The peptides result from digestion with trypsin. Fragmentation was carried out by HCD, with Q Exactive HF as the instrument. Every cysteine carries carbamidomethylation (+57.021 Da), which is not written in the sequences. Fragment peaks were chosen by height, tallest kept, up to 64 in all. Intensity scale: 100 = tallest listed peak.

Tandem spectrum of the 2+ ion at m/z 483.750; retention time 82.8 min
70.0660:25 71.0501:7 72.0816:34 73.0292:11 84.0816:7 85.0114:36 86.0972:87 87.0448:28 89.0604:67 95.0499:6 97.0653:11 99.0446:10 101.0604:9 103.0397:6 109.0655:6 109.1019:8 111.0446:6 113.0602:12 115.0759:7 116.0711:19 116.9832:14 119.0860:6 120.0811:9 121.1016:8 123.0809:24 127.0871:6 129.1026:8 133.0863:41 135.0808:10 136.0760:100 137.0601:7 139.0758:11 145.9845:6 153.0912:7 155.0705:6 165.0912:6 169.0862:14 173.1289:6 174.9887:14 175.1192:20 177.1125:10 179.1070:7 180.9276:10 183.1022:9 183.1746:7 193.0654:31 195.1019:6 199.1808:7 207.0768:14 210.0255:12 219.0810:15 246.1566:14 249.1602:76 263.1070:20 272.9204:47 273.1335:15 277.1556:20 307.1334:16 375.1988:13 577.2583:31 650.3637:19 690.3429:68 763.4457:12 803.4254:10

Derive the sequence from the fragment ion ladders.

For precursor m/z 483.750 and charge 2+: neutral mass 965.485 Da.

Start at 19.018 (water plus a proton) and follow the y series from the C-terminus:
y1 175.1192: +156.1014 = R
y2 246.1566: +71.0374 = A
y3 375.1988: +129.0422 = E
y5 577.2583: +202.0595 = perhaps A + M, or D + S (order unknown)
y6 690.3429: +113.0846 = L/I
y7 803.4254: +113.0825 = L/I
Step from the last y ion to MH+: 163.07 = Y

From these steps alone: YLL[202.0595]EAR. Read L as L or I.

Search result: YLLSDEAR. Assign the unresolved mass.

202.0595 Da is SD, whose residues add up to 202.059.
The peptide's calculated mass is 965.482 Da.

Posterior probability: 98%
Ion assignments:
m/z 175.1192: y1
m/z 246.1566: y2
m/z 375.1988: y3
m/z 577.2583: y5
m/z 690.3429: y6
m/z 803.4254: y7
m/z 277.1556: b2
m/z 249.1602: a2
m/z 86.0972: immonium L/I
m/z 136.0760: immonium Y